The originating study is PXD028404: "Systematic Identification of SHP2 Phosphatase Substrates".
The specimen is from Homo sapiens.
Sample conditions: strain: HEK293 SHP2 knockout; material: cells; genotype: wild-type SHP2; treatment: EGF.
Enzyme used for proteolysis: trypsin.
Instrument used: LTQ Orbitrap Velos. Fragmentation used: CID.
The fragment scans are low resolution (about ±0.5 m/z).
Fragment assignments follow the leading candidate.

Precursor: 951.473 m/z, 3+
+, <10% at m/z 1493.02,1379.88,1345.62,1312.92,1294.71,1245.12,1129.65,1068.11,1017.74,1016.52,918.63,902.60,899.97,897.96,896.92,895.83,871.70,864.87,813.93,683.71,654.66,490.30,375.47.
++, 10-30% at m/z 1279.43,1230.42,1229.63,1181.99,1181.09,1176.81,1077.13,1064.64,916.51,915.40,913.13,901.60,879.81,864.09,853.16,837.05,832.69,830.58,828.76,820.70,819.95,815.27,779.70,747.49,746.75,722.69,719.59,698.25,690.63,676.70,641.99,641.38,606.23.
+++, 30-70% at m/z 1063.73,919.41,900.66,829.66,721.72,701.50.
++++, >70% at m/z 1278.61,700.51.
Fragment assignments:
| m/z | ion |
|---|---|
| 375.47 | y3 |
| 490.30 | y4 |
| 700.51 | y6 |
| 701.50 | y6 iso1 |
| 721.72 | y13 2+ |
| 829.66 | y7 |
| 830.58 | y7 iso1 |
| 895.83 | b17 2+ |
| 900.66 | y8 |
| 901.60 | y8 iso1 |
| 1016.52 | b10 |
| 1063.73 | y9 |
| 1064.64 | y9 iso1 |
| 1068.11 | b20-H2O 2+ |
| 1129.65 | b11 |
| 1176.81 | y10 |
| 1181.09 | y21 2+ or y22-H3PO4 2+ |
| 1278.61 | y23 2+ |
| 1312.92 | y24-H2O 2+ |
Suggested sequence: LPSPPGPQELLDS(+79.97)PPALYAEPLDSLR
Assignment confidence: firm, 99%
Modifications: phosphorylation on S13
Calculated mass: 2851.4045 Da
Share of listed intensity explained: 46%
Backbone bonds with an ion: 11 of 25
Observed mass: 2851.397 Da
Order not shown by the fragments: L1-S3, P4-L10, D12-S13, P14-A16, P21-L22, S24-R26